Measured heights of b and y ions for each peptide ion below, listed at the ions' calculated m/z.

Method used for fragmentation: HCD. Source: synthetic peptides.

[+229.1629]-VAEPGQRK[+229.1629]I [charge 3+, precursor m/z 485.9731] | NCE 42
132.102 2 y1
323.234 2 y3 2+
329.239 42 b1
387.263 3 y4 2+
400.276 61 b2
415.774 2 y5 2+
464.301 100 y6 2+
484.280 4 b7 2+
489.360 27 y2
528.822 2 y7 2+
529.318 96 b3
564.340 13 y8 2+
626.371 5 b4
683.393 11 b5
811.451 2 b6
927.594 9 y6
1127.673 4 y8

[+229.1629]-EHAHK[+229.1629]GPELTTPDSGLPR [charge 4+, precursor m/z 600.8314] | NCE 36
175.119 6 y1
248.639 4 b2 2+
272.172 8 y2
352.688 8 b4 2+
354.547 8 b5 3+
359.213 8 b1
371.198 38 y7 2+
373.554 16 b6 3+
385.256 2 y3
405.905 6 b7 3+
421.722 4 y8 2+
442.277 8 y4
448.919 76 b8 3+
486.614 30 b9 3+
496.272 14 b2
520.296 10 b10 3+
529.309 72 y5
531.316 24 b5 2+
553.979 12 b11 3+
559.827 18 b6 2+
567.309 20 b3
586.330 2 b12 3+
624.672 4 b13 3+
644.336 40 y6
672.875 24 b8 2+
704.368 6 b4
729.417 14 b9 2+
741.389 100 y7
779.941 6 b10 2+
830.465 6 b11 2+
842.437 16 y8
848.975 6 y14 2+
943.484 16 y9
1056.568 4 y10
1339.685 2 y13

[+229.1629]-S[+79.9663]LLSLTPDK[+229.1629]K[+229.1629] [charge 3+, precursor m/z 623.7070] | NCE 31
367.270 38 y2 2+
376.276 12 y1
397.169 8 b1
473.310 23 y4 2+
510.253 2 b2
523.834 9 y5 2+
580.376 6 y6 2+
623.892 100 y7 2+
680.434 6 y8 2+
733.534 3 y2
736.976 8 y9 2+
747.423 1 b9 2+
945.613 6 y4
1046.661 1 y5
1136.580 2 b8

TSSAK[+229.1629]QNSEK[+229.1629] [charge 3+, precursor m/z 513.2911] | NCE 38
189.087 40 b2
376.276 95 y1
505.318 67 y2
592.350 100 y3
596.359 30 y6 2+
631.877 20 y7 2+
675.393 33 y8 2+
704.414 19 b5
706.393 57 y4
832.473 8 b6
834.452 13 y5

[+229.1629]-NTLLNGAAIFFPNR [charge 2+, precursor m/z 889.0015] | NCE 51
175.119 97 y1
289.162 3 y2
344.213 98 b1
386.215 19 y3
445.261 100 b2
533.283 6 y4
558.345 71 b3
671.429 44 b4
680.352 4 y5
785.472 18 b5
842.493 29 b6
913.530 18 b7
984.568 5 b8

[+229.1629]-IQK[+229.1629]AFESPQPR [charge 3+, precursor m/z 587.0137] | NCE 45
175.119 49 y1
272.172 67 y2
343.254 68 b1
400.230 7 y3
414.789 54 b3 2+
450.308 86 b4 2+
471.313 44 b2
497.283 60 y4
523.842 61 b5 2+
584.315 94 y5
588.363 100 b6 2+
631.879 46 b7 2+
644.864 6 y9 2+
680.405 3 b8 2+
708.893 11 y10 2+
713.358 19 y6
792.961 4 b10 2+
828.571 4 b3
860.426 26 y7
899.608 4 b4
931.463 44 y8
1175.719 4 b6
1288.721 4 y9
1416.780 3 y10

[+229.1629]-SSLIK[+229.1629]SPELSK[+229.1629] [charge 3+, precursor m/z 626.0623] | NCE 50
317.202 40 b1
376.276 23 y1
404.234 98 b2
463.308 37 y2
494.334 9 b5 2+
517.318 100 b3
537.850 6 b6 2+
576.392 23 y3
586.376 3 b7 2+
623.892 1 y7 2+
630.402 41 b4
650.897 4 b8 2+
705.434 6 y4
802.487 29 y5
889.519 15 y6

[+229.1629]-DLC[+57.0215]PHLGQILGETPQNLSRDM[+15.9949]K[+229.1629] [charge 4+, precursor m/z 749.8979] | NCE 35
345.197 9 b1
376.276 22 y1
426.715 100 b5 2+
458.281 9 b2
483.257 28 b6 2+
511.768 31 b7 2+
523.311 6 y2
575.797 81 b8 2+
618.312 62 b3
618.832 12 y8 2+
632.339 34 b9 2+
667.358 12 y9 2+
688.882 12 b10 2+
761.409 3 y18 3+
781.914 6 b12 2+
782.404 12 y11 2+
794.439 3 y4
810.914 34 y12 2+
825.427 3 b20 3+
832.437 6 b13 2+
852.424 19 b5
867.456 41 y13 2+
923.998 9 y14 2+
965.508 3 b6
988.028 6 y15 2+
1016.538 25 y16 2+
1022.529 3 b7
1073.080 6 y17 2+
1333.710 3 y9

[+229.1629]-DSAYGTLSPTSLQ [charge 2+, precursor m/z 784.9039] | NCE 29
147.076 43 y1
260.160 20 y2
345.197 6 b1
347.193 7 y3
432.229 3 b2
448.240 1 y4
503.266 9 b3
545.293 43 y5
632.325 13 y6
666.330 12 b4
723.351 9 b5
824.399 27 b6
937.483 44 b7
1024.515 100 b8
1222.615 8 b10
1309.647 7 b11
1422.731 5 b12

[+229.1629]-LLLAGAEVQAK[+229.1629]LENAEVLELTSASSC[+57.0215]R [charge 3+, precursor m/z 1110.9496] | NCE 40
175.119 28 y1
335.150 7 y2
343.254 100 b1
456.338 99 b2
509.214 12 y4
569.422 59 b3
580.251 7 y5
640.460 36 b4
667.283 13 y6
697.481 21 b5
768.331 14 y7
768.518 21 b6
776.995 19 b11 2+
833.537 8 b12 2+
881.415 34 y8
897.561 45 b7
898.058 13 b13 2+
955.080 12 b14 2+
996.629 16 b8
1010.457 16 y9
1055.120 21 b16 2+
1068.562 9 y17 2+
1123.541 19 y10
1124.688 14 b9
1222.610 22 y11
1225.717 9 b19 2+
1351.652 10 y12
1422.689 11 y13
1536.732 13 y14

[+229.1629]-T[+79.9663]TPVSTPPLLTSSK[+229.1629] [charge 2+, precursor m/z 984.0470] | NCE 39
376.276 45 y1
411.184 44 b1
463.308 34 y2
487.808 2 y7 2+
512.232 9 b2
536.334 28 y8 2+
550.340 43 y3
651.387 46 y4
708.353 5 b4
728.435 1 y12 2+
764.472 25 y5
877.556 7 y6
974.608 25 y7
1071.661 100 y8
1172.709 10 y9
1259.741 12 y10
1358.809 2 y11
1455.862 13 y12
1556.910 3 y13

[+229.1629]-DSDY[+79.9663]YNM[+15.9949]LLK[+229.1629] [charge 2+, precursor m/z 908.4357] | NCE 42
345.197 76 b1
376.276 87 y1
432.229 18 b2
489.360 38 y2
547.256 100 b3
602.444 21 y3
790.286 26 b4
953.349 16 b5
1067.392 24 b6

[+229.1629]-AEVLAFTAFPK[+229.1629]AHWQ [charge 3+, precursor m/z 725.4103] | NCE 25
147.076 20 y1
333.156 36 y2
470.215 25 y3
498.285 75 y6 2+
529.318 9 b3
541.252 9 y4
571.819 33 y7 2+
607.338 11 y8 2+
642.402 23 b4
657.861 12 y9 2+
713.440 52 b5
731.396 8 y10 2+
817.490 27 b11 2+
853.008 59 b12 2+
860.508 20 b6
898.510 12 y5
921.538 65 b13 2+
961.556 8 b7
995.562 100 y6
1014.577 20 b14 2+
1032.593 29 b8
1142.631 16 y7
1179.661 24 b9
1213.668 12 y8
1314.716 7 y9